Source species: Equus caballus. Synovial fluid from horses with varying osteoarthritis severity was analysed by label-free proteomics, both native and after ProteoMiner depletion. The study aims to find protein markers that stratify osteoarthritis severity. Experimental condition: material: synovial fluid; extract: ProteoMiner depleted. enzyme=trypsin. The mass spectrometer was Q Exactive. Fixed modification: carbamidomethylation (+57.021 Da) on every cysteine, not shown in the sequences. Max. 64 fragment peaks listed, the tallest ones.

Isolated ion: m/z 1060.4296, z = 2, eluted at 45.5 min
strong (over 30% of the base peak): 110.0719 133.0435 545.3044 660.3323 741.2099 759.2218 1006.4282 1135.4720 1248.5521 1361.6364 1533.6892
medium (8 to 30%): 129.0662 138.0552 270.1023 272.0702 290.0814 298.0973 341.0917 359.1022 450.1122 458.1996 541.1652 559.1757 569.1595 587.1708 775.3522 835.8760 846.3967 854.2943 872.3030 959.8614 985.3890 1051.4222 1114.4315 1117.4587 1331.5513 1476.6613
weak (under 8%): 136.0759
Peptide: ECCHGDLLECADDRADLA (confidence 99%)
Calculated mass: 2118.8405 Da
Mass error: +2.0 ppm
Backbone bonds with an ion: 12 of 17
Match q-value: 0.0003
Precursor neutral mass: 2118.845 Da
Specificity: one end was not made by the enzyme
What each peak is:
| m/z | ion |
|---|---|
| 110.0719 | imm. H |
| 133.0435 | imm. C(cam) |
| 270.1023 | internal CH-CO |
| 272.0702 | b2-H2O |
| 290.0814 | b2 |
| 298.0973 | internal CH |
| 450.1122 | b3 |
| 458.1996 | internal ADDR |
| 545.3044 | y5 |
| 559.1757 | a4 |
| 569.1595 | b4-H2O |
| 587.1708 | b4 |
| 660.3323 | y6 |
| 741.2099 | b6-H2O |
| 759.2218 | b6 |
| 775.3522 | y7 |
| 835.8760 | y15 2+ |
| 846.3967 | y8 |
| 854.2943 | b7-H2O |
| 872.3030 | b7 |
| 985.3890 | b8 |
| 1006.4282 | y9 |
| 1051.4222 | parent-H2O 2+ |
| 1114.4315 | b9 |
| 1117.4587 | y10-H2O |
| 1135.4720 | y10 |
| 1248.5521 | y11 |
| 1361.6364 | y12 |
| 1476.6613 | y13 |
| 1533.6892 | y14 |